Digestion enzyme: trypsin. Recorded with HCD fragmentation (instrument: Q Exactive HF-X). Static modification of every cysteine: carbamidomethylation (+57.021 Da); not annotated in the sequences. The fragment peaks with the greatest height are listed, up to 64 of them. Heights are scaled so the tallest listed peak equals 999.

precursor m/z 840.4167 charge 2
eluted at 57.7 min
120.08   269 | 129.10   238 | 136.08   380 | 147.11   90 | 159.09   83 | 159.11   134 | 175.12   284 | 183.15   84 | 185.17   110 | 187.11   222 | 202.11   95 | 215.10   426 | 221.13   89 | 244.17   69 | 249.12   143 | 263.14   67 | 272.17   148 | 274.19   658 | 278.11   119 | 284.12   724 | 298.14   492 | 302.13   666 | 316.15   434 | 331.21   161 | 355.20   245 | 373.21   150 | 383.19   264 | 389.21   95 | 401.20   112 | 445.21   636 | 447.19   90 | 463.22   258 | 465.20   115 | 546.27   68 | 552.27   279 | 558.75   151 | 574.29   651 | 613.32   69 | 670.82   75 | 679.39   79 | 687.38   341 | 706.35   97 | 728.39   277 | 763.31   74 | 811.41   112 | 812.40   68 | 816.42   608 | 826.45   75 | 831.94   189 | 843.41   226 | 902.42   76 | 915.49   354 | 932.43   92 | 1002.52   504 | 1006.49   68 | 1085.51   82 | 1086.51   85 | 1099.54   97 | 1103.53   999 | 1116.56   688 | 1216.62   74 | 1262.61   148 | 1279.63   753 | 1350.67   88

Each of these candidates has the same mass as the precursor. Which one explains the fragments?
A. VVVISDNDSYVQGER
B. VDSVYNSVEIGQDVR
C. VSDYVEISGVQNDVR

Best fit: B

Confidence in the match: confident, 99%
Peak labels: y11 = 1279.63, b3-H2O = 284.12, y10 = 1116.56, b3 = 302.13, y2 = 274.19, y5 = 574.29, y7 = 816.42, y9 = 1002.52, internal SVE-H2O = 298.14, internal SVE = 316.15, b2 = 215.10, immonium Y = 136.08, y8 = 915.49, y6 = 687.38, y1 = 175.12, b4-H2O = 383.19, a2 = 187.11, a4 = 373.21, y11-NH3 = 1262.61, internal YN = 278.11, internal DSVY = 465.20, b4 = 401.20, y10-NH3 = 1099.54, y3 = 389.21, internal VY = 263.14